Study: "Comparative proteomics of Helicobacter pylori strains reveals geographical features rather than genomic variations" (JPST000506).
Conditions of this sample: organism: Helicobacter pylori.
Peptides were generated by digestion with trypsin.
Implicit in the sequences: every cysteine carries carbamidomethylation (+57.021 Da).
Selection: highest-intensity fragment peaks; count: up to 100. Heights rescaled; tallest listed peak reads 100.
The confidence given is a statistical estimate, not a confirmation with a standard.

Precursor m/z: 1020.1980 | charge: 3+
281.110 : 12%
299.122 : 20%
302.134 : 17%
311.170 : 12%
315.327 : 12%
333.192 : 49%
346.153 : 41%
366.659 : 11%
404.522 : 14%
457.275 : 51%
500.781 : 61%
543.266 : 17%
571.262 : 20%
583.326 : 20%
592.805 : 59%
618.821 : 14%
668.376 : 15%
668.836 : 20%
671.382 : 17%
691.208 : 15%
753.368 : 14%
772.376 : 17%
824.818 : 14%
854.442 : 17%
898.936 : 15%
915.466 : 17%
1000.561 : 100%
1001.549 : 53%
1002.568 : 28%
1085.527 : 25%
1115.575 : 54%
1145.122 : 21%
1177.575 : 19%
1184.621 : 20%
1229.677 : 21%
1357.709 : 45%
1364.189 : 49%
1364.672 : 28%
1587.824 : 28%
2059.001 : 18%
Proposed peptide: [-17.0265]-QPHPQSLTVGGVTSVMDILDPTRLAEWK
Reliability: strong, 90%
Chemical formula: C136H216N36O42S; Calculated mass: 3057.5594 Da; Precursor error: +4.2 ppm; Bond coverage: 9 of 27; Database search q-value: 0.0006; Residues whose order the peaks leave open: Q1-H3, P4-Q5, S6-G11, T13-V15, M16-D17, P21-E26, W27-K28
Peak assignments: 333.192: y2, 346.153: b3, 500.781: y8^2, 543.266: b11^2, 571.262: b5, 592.805: b12^2, 668.376: int PTRLAE, 671.382: y11^2, 753.368: b7-18, 1000.561: y8, 1085.527: b11, 1115.575: y9, 1184.621: b12, 1587.824: y13, 2059.001: b20